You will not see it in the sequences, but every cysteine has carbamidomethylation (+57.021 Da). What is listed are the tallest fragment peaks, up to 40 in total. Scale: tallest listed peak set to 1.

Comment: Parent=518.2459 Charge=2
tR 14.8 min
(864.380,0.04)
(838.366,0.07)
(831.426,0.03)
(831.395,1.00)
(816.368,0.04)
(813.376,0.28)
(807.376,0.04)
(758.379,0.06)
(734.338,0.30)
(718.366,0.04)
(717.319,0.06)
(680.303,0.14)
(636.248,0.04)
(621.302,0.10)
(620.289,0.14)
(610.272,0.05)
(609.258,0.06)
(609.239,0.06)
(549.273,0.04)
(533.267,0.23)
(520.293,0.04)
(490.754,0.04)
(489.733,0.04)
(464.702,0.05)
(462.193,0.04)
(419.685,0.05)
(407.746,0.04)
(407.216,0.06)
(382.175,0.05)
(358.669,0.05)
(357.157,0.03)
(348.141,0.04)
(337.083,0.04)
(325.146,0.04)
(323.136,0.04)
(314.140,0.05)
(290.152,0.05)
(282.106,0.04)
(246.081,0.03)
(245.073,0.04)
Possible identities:
  GFPNSGAETR: 99%
Molecular formula: C43H66N14O16 | Calculated monoisotopic mass: 1034.4781 Da | Error: -0.8 ppm | Matched intensity: 57% | Backbone bonds with an ion: 5 of 9 | Protein's organism: Caulobacter vibrioides | Observed mass: 1034.477 Da
Peak assignments:
533.267 y5
620.289 y6
734.338 y7
831.395 y8
489.733 y9++
717.319 y7-NH3
358.669 y7-H2O++
813.376 y8-H2O

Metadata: Organism: Caulobacter vibrioides NA1000. Recorded for this sample: strain: NA1000; medium: PYE. Protease for the digest: trypsin. MS used: timsTOF Pro.